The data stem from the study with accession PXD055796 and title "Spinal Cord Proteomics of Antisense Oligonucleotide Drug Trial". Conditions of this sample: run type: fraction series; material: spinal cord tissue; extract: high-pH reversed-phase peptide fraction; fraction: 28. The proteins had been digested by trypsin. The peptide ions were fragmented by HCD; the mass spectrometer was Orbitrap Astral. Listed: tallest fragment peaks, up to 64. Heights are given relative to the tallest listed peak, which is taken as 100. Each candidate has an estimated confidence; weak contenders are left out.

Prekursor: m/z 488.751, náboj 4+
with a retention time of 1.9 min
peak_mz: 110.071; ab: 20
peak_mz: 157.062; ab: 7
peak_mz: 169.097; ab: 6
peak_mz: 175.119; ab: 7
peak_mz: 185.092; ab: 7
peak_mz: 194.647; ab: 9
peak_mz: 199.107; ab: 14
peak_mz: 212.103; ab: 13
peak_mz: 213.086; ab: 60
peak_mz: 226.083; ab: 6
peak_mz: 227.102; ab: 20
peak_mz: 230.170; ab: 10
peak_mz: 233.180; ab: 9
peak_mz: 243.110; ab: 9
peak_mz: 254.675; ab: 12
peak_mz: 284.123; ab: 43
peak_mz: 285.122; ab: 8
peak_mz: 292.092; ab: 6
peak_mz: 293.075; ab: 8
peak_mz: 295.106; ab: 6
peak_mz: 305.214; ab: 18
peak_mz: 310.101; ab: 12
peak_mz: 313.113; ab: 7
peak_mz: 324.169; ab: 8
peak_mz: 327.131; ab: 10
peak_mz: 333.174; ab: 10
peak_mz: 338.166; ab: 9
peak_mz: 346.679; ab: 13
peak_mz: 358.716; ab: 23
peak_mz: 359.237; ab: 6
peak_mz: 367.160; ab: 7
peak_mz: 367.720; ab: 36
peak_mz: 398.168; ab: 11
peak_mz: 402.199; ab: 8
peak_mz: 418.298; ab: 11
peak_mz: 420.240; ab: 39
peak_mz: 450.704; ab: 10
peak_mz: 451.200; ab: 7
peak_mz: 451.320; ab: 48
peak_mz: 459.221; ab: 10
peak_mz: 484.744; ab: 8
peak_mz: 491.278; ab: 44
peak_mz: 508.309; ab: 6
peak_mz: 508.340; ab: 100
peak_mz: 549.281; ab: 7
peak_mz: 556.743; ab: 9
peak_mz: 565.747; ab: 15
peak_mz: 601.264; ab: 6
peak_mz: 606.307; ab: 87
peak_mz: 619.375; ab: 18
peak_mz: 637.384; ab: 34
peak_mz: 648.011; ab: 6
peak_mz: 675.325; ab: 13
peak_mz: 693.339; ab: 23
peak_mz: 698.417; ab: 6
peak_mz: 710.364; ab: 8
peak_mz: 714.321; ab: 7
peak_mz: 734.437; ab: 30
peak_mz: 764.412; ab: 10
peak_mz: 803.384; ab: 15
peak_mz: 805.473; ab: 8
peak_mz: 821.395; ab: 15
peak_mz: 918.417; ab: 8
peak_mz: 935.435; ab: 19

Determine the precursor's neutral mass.
It comes to 1950.975 Da, via (m/z − 1.00728) × 4.

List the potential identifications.
1) (tmtpro)-DADSQNPDAPEGK(tmtpro) (0.99)

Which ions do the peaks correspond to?
169.097	internal-AP
185.092	internal-PD-CO
199.107	internal-PE-CO
212.103	internal-NP
213.086	internal-PD
227.102	internal-PE
243.110	internal-QN
254.675	y2^2
284.123	internal-PDA
305.214	intact tag
327.131	internal-NPD
358.716	y4-H2O^2
367.720	y4^2
398.168	internal-NPDA
420.240	b1
451.320	y1
491.278	b2
508.340	y2
606.307	b3
619.375	y3-H2O
637.384	y3
675.325	b4-H2O
693.339	b4
734.437	y4
803.384	b5-H2O
805.473	y5
821.395	b5
918.417	b6-NH3
935.435	b6